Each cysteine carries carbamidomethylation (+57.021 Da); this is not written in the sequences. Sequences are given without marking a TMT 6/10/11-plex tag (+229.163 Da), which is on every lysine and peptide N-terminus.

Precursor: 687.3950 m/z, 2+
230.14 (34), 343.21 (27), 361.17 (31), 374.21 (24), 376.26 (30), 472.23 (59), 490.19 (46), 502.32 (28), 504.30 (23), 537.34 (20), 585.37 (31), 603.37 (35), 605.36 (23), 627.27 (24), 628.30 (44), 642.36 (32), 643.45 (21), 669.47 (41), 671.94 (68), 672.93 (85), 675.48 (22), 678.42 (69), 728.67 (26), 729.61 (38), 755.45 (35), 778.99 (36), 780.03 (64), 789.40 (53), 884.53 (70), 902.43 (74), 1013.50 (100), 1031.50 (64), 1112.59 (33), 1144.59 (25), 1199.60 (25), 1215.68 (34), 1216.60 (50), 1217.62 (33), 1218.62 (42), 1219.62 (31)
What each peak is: b1 (343.21), y3 (361.17), b2 (472.23), y4 (490.19), b3 (585.37), b4 (642.36), prec-18(2+) (678.42), b5 (755.45), y7 (789.40), b6 (884.53), y8 (902.43), b7 (1013.50), y9 (1031.50), b8 (1112.59), b9 (1199.60)
Best candidate: LELGLEEVSR
Chance of being right: 99%
Alternative assignments: none
Chemical formula: C57[13C]4H105N14[15N]O20
Monoisotopic mass: 1372.7765 Da
Mass error: -0.8 ppm
Intensity explained: 45%
Cleavages seen: 9 of 9
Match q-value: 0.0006
Organism: Mus musculus
Neutral mass: 1372.775 Da
Residues whose order the peaks leave open: none

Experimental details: Material from Mus musculus was analysed. Digestion of the proteins employed trypsin. Instrument: Orbitrap Fusion Lumos; fragmentation: CID. The fragment scans are low resolution (about ±0.5 m/z).